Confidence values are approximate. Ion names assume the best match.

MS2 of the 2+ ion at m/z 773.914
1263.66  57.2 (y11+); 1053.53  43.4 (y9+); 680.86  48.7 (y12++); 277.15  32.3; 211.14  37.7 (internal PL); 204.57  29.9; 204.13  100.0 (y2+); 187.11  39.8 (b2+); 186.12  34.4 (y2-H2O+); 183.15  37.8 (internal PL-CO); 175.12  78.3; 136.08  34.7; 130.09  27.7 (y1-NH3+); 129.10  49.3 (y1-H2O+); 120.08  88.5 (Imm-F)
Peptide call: VSPPLFESMELLGK
Match confidence: very likely
Chemical formula: C71H115N15O21S
Intensity explained: 76%
Backbone bonds with an ion: 4 of 13
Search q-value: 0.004
Protein match: Glutamate--tRNA ligase (gltX, A0A147F7E1)
Location: 476-489

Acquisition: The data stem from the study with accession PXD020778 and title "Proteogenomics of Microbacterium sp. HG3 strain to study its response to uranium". The biological source of the sample is Microbacterium sp. Recorded for this sample: strain: HG3. Protease used: trypsin. The spectra were recorded on Q Exactive HF.